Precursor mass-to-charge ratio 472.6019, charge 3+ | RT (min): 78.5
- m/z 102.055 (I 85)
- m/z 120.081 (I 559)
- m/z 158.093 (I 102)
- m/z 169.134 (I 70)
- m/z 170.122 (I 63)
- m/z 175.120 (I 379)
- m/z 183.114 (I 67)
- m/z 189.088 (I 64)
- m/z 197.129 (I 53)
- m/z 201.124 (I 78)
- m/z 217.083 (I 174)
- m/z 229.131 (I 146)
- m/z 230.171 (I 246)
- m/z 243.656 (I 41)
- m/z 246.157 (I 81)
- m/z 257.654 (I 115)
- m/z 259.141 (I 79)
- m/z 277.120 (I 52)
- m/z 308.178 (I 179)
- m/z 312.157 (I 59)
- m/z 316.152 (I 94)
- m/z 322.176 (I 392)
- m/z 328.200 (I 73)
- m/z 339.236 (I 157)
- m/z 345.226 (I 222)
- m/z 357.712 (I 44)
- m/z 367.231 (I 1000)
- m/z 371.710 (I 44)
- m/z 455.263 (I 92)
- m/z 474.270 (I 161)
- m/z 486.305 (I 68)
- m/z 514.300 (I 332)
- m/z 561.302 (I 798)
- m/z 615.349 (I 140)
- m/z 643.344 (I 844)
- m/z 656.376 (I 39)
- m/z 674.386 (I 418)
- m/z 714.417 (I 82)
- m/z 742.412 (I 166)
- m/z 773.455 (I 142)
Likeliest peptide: [TMT6plex]-HFEVLSEVAR
Conf.: secure
Also possible: none found
Calculated mass: 1414.7772 Da | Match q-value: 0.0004 | Taxon: Desulfitobacterium hafniense | Precursor neutral mass: 1414.784 Da | Stretches of unproven order: none
Ions assigned: 102.055 = imm. E | 120.081 = imm. F | 158.093 = y1-NH3 | 175.120 = y1 | 183.114 = LS-H2O internal | 189.088 = SE-CO internal | 201.124 = LS internal | 217.083 = SE internal | 229.131 = y2-NH3 | 230.171 = tag ion | 246.157 = y2 | 257.654 = b2++ | 277.120 = FE internal | 316.152 = SEV internal | 322.176 = b3++ | 328.200 = y3-NH3 | 339.236 = a1 | 345.226 = y3 | 367.231 = b1 | 371.710 = b4++ | 474.270 = y4 | 486.305 = a2 | 514.300 = b2 | 561.302 = y5 | 615.349 = a3 | 643.344 = b3 | 656.376 = y6-H2O | 674.386 = y6 | 714.417 = a4 | 742.412 = b4 | 773.455 = y7

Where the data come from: The biological source of the sample is Desulfitobacterium hafniense DCB-2. Digestion was done with trypsin. Instrument: Orbitrap Fusion Lumos; fragmentation: HCD.